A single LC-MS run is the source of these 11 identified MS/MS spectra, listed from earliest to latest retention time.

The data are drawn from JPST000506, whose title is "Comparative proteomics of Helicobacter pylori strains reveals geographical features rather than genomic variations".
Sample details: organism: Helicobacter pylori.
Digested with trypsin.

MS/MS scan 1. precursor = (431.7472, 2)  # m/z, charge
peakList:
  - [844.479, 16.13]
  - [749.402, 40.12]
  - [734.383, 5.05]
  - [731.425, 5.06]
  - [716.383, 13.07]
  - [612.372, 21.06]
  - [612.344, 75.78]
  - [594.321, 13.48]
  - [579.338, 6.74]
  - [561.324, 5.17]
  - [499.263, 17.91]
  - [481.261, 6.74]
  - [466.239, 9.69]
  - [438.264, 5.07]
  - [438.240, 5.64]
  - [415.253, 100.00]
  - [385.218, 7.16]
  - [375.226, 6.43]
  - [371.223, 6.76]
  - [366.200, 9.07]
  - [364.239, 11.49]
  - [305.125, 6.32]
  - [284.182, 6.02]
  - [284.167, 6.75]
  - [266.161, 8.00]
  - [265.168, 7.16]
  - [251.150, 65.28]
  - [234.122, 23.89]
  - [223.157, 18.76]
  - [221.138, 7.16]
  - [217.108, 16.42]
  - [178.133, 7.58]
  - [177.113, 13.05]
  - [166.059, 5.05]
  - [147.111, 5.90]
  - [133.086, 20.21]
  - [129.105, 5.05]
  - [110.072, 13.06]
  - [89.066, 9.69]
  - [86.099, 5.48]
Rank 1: LHINTHK
P(correct): 99%
Elemental formula: C38H63N13O10
Neutral mass: 861.480 Da
Identified fragments: y1 +K = 147.111 | y2 +H = 284.167 | y3 +T = 385.218 | y4 +N = 499.263 | y5 +I = 612.344 | y6 +H = 749.402 | b2 +LH = 251.150 | b6 = 716.383 | y2-H2O = 266.161 | y6-H2O^2 = 366.200 | a2 = 223.157 | internal-HINT = 466.239 | immonium H = 110.072

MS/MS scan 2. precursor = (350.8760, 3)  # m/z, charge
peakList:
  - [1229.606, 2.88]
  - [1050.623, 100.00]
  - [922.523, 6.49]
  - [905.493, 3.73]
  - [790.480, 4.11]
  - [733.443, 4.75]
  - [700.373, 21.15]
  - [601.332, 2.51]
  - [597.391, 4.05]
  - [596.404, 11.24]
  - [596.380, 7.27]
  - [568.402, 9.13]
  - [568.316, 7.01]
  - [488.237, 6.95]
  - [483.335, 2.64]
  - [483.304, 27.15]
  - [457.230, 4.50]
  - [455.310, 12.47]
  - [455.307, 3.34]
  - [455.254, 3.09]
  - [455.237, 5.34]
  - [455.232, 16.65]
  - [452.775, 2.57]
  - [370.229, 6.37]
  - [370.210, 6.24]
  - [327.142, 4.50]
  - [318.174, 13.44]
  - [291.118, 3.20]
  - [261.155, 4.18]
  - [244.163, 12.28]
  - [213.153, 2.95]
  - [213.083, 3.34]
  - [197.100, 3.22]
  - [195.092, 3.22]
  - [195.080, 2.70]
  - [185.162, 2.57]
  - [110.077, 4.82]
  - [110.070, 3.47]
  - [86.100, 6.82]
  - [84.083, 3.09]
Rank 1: GRVGILHGNK
P(correct): 90%
Elemental formula: C45H79N17O12
Protein match: Tryptophan synthase beta chain (trpB, P56142)
Residues: 272-281
Taxon: Helicobacter pylori
Neutral mass: 1049.606 Da
Identified fragments: y2 +NK = 261.155 | y3 +G = 318.174 | y4 +H = 455.237 | y5 +L = 568.316 | b5 = 483.304 | b6 +L = 596.380 | b7 +H = 733.443 | b8 +G = 790.480 | b2-NH3 = 197.100 | a5 = 455.307 | immonium H = 110.070

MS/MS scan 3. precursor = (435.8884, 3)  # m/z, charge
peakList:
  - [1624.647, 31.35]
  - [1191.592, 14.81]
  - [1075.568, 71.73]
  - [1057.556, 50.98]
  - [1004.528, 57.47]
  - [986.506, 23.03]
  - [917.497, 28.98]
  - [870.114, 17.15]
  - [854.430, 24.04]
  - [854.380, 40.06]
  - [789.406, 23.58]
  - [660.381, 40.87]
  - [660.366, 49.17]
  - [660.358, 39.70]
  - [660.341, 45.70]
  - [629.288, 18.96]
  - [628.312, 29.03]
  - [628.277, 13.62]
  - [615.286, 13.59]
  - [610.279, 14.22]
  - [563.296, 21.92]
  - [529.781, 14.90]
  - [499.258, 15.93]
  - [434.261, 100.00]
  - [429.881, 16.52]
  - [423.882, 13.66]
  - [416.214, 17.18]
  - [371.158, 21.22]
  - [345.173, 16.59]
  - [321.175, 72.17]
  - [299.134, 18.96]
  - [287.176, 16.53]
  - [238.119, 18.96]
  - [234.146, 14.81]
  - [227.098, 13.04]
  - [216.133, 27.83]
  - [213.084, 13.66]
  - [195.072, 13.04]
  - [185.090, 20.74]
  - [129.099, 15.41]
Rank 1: ETASKEPEISSK
P(correct): 99%
Elemental formula: C54H92N14O23
Neutral mass: 1304.643 Da
Identified fragments: y2 +SK = 234.146 | y3 +S = 321.175 | y4 +I = 434.261 | y5 +E = 563.296 | y6 +P = 660.358 | y7 +E = 789.406 | y8 +K = 917.497 | y9 +S = 1004.528 | y10 +A = 1075.568 | y2-H2O = 216.133 | y9-H2O = 986.506 | y10-H2O = 1057.556 | y10-NH3^2 = 529.781 | b2-H2O = 213.084 | b4-H2O = 371.158 | b5-H2O = 499.258 | b6-NH3 = 629.288 | b8-H2O = 854.380 | precursor-H2O^3 = 429.881 | internal-ASKE = 416.214

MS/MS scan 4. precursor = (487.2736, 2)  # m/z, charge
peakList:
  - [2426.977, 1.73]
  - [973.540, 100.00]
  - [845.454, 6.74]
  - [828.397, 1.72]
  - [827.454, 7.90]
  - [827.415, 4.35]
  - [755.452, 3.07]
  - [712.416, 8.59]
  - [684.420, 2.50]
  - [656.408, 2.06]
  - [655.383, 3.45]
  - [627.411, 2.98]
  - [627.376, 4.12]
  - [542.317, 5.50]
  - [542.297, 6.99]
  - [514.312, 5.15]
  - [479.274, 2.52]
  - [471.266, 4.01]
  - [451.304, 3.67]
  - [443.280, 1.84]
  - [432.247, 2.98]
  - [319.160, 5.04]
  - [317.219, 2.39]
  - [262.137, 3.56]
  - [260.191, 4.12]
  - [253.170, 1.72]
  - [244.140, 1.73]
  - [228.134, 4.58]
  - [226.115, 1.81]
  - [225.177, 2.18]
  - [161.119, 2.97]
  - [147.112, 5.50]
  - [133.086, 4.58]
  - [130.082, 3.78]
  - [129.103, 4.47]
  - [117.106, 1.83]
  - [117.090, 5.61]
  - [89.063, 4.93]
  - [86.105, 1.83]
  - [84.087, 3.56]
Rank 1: RLNSALGDK
P(correct): 99%
Elemental formula: C40H72N14O14
Protein match: Aminopeptidase HP_1037 (HP_1037, O25681)
Residues: 99-107
Taxon: Helicobacter pylori
Neutral mass: 972.533 Da
Identified fragments: y1 +K = 147.112 | y2 +D = 262.137 | y3 +G = 319.160 | y4 +L = 432.247 | b4 = 471.266 | b5 +A = 542.297 | b6 +L = 655.383 | b7 +G = 712.416 | y1-H2O = 129.103 | b2-NH3 = 253.170 | precursor = 973.540

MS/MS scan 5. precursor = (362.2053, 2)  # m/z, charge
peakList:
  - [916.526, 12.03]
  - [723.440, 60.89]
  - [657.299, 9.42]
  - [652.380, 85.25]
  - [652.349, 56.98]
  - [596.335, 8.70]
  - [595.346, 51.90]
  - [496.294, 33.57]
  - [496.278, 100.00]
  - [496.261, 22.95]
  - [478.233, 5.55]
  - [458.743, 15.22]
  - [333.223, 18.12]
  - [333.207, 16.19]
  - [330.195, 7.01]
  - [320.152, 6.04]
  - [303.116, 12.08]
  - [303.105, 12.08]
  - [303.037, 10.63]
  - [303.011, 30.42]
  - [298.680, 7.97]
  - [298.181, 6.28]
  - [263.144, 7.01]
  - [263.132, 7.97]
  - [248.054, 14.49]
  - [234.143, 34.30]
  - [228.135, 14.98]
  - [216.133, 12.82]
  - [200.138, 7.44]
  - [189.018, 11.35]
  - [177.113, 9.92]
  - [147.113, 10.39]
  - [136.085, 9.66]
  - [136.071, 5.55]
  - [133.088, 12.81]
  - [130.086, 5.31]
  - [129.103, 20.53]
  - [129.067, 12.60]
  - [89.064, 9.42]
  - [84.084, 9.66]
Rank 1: AGVYVSK
P(correct): 99%
Elemental formula: C33H54N8O10
Neutral mass: 722.396 Da
Identified fragments: y1 +K = 147.113 | y2 +S = 234.143 | y3 +V = 333.207 | y4 +Y = 496.278 | y5 +V = 595.346 | y5^2 = 298.181 | b2 +AG = 129.067 | b3 +V = 228.135 | y1-H2O = 129.103 | y1-NH3 = 130.086 | y2-H2O = 216.133 | a3 = 200.138

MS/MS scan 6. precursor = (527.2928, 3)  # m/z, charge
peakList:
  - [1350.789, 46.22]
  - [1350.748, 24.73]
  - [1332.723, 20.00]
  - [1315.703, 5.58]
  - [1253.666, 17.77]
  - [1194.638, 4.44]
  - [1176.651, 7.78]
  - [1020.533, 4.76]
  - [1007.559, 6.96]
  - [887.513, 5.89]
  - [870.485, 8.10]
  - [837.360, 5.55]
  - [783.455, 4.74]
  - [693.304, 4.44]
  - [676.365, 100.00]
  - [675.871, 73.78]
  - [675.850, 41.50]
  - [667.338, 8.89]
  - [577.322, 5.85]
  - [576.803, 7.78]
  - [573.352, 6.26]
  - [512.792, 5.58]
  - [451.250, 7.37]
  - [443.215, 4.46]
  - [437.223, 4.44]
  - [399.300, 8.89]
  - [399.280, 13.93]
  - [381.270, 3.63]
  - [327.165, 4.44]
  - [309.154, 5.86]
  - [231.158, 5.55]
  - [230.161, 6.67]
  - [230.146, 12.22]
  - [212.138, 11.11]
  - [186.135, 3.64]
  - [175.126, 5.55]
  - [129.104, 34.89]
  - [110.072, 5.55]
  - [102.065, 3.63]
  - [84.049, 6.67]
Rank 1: TKPTQHSVQELRR
P(correct): 90%
Elemental formula: C66H114N24O21
Protein match: CTP synthase (pyrG, O25116)
Residues: 189-201
Taxon: Helicobacter pylori
Neutral mass: 1578.857 Da
Identified fragments: y4 = 573.352 | y7 +SVQ = 887.513 | y8^2 +H = 512.792 | y10 +TQ = 1253.666 | y11 +P = 1350.748 | y11^2 = 675.871 | b2 +TK = 230.146 | y6-NH3 = 783.455 | y7-NH3 = 870.485 | y8-NH3 = 1007.559 | y11-H2O = 1332.723 | b2-H2O = 212.138 | immonium H = 110.072

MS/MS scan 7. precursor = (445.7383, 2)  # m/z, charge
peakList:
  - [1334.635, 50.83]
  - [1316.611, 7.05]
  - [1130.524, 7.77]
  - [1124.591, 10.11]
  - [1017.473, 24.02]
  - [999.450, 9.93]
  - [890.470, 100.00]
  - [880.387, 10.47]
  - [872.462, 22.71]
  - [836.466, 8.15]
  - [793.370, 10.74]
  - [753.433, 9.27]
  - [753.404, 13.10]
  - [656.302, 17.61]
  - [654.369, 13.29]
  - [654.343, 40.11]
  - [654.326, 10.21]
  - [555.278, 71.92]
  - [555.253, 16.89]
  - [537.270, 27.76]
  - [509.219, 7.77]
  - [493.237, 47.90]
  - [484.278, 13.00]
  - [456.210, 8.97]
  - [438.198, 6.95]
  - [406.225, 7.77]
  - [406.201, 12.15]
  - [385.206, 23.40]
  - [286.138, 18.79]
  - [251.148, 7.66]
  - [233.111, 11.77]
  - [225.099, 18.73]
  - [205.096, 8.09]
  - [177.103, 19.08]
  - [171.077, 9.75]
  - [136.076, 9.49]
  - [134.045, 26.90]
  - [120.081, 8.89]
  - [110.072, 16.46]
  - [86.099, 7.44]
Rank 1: HSFLATSK
P(correct): 90%
Elemental formula: C40H63N11O12
Neutral mass: 889.462 Da
Identified fragments: y4 = 406.225 | y7 +SFL = 753.404 | b2 +HS = 225.099 | precursor = 890.470 | immonium L/I = 86.099 | immonium H = 110.072 | immonium F = 120.081

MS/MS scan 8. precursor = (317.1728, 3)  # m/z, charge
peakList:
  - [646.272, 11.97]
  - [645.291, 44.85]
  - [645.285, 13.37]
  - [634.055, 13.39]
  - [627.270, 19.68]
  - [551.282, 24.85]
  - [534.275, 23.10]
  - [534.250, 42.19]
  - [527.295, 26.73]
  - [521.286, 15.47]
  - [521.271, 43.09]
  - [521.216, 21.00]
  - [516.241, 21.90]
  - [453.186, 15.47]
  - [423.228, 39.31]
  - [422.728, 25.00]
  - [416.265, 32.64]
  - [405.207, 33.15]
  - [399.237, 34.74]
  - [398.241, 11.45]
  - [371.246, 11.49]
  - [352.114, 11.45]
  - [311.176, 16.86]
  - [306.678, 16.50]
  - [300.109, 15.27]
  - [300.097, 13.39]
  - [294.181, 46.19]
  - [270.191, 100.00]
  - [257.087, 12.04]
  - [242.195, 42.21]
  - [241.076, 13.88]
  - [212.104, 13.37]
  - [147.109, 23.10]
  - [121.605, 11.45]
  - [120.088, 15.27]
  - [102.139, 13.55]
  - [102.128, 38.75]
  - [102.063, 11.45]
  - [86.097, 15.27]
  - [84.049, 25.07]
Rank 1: RLEQEFK
P(correct): 85%
Elemental formula: C42H68N12O13
Protein match: DNA polymerase I (polA, P56105)
Residues: 525-531
Taxon: Helicobacter pylori
Neutral mass: 948.497 Da
Identified fragments: y2 +FK = 294.181 | y3 +E = 423.228 | y4 +Q = 551.282 | b2 +RL = 270.191 | b3 +E = 399.237 | b4 +Q = 527.295 | y3-H2O = 405.207 | y4-NH3 = 534.250 | a2 = 242.195 | a3 = 371.246 | precursor-H2O^3 = 311.176 | immonium L/I = 86.097

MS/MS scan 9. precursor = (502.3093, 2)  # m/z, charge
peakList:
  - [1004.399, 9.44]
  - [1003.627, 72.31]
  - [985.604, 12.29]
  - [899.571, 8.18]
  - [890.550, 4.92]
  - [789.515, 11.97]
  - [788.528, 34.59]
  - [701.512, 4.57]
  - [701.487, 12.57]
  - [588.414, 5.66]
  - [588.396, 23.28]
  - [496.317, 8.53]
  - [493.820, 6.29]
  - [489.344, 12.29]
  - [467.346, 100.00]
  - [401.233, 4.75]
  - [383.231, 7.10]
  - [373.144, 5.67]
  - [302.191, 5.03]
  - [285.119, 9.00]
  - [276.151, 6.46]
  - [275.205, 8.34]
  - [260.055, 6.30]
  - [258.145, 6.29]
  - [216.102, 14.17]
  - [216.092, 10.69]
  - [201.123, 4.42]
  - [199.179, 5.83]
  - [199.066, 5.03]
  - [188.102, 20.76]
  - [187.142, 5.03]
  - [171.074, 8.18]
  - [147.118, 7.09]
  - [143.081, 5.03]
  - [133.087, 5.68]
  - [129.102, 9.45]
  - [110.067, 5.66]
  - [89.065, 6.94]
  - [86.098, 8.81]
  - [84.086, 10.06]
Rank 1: NTSIVTIKK
P(correct): 99%
Elemental formula: C44H82N12O14
Neutral mass: 1002.604 Da
Identified fragments: y2 +KK = 275.205 | y4 +TI = 489.344 | y5 +V = 588.414 | y6 +I = 701.487 | y7 +S = 788.528 | b2 +NT = 216.102 | y1-H2O = 129.102 | b3-H2O = 285.119 | a2 = 188.102 | precursor = 1003.627 | immonium L/I = 86.098

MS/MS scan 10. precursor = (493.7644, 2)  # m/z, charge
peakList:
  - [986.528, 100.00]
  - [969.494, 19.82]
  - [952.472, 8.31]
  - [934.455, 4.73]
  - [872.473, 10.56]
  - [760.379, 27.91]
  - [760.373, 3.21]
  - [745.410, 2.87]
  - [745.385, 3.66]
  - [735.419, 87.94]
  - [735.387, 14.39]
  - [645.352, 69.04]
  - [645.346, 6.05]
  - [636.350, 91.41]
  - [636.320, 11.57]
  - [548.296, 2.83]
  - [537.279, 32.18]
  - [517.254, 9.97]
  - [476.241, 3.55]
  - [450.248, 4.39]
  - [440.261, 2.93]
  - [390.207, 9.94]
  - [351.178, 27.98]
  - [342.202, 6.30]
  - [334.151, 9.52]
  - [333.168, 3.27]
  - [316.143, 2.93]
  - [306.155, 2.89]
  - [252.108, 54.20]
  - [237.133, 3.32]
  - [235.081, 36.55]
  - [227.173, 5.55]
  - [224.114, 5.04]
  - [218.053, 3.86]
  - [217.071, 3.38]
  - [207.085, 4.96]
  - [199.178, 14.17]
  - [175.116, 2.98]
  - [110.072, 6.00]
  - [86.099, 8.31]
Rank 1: NHVVFGTGR
P(correct): 90%
Elemental formula: C43H67N15O12
Neutral mass: 985.514 Da
Identified fragments: y1 +R = 175.116 | y4 +GTG = 390.207 | y5 +F = 537.279 | y6 +V = 636.350 | y7 +V = 735.419 | y8 +H = 872.473 | b2 +NH = 252.108 | b3 +V = 351.178 | b4 +V = 450.248 | b2-NH3 = 235.081 | b3-H2O = 333.168 | b3-NH3 = 334.151 | b6-H2O = 636.320 | a2 = 224.114 | internal-HV = 237.133 | immonium H = 110.072
Probable second peptide in the scan: ILDPNMRK (2+), giving b2 = 227.173 | b3 = 342.202 | y4 = 548.296 | y5 = 645.352 | y6 = 760.379

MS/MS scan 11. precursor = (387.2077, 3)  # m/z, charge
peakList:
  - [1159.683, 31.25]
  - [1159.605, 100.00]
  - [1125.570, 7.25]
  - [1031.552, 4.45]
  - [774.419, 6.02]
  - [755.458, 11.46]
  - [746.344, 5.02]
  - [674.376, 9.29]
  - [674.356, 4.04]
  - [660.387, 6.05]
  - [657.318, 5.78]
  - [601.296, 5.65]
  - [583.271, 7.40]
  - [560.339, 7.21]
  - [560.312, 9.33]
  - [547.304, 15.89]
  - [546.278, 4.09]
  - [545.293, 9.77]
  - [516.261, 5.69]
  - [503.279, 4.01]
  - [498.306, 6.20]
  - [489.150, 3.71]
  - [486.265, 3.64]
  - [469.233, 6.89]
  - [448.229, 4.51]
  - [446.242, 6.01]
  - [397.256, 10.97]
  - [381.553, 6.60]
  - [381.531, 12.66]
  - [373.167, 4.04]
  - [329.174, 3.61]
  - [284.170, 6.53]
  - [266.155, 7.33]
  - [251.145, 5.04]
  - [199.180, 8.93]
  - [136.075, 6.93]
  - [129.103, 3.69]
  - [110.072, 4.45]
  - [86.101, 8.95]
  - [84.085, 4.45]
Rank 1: KDEINYIHK
P(correct): 99%
Elemental formula: C52H82N14O16
Neutral mass: 1158.601 Da
Identified fragments: y2 +HK = 284.170 | y3 +I = 397.256 | y4 +Y = 560.312 | y5 +N = 674.356 | y8^2 +DEI = 516.261 | b3 +KDE = 373.167 | b4 +I = 486.265 | y5-NH3^2 = 329.174 | b4-NH3 = 469.233 | b5-NH3 = 583.271 | b6-NH3 = 746.344 | precursor-NH3^3 = 381.531 | precursor = 1159.605 | immonium H = 110.072 | immonium Y = 136.075